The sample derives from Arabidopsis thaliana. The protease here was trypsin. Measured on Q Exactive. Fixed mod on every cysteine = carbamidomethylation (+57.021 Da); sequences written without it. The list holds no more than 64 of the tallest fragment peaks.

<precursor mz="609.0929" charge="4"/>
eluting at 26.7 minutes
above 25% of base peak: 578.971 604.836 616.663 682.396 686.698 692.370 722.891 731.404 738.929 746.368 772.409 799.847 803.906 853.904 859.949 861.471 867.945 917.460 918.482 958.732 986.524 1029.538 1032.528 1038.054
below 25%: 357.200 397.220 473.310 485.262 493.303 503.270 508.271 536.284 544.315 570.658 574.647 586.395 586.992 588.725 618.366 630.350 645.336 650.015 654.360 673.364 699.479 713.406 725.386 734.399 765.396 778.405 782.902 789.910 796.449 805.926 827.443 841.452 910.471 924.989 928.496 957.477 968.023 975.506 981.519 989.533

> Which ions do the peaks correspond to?
473.310,y(4)
578.971,b(14)^3
586.395,y(5)
604.836,parent-NH3^4
616.663,b(15)^3
618.366,y(10)^2
654.360,b(16)^3
682.396,y(11)^2
692.370,b(17)^3
699.479,y(6)
713.406,b(6)
725.386,b(18)^3
731.404,y(18)^3
738.929,y(12)^2
796.449,y(13)^2
867.945,b(14)^2
918.482,y(15)^2
957.477,b(8)
968.023,y(16)^2
1029.538,b(17)-NH3^2
1032.528,y(17)^2
1038.054,b(17)^2

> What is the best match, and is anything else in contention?
KLKEVDEDIQRHNELLNVIK (confidence 99%)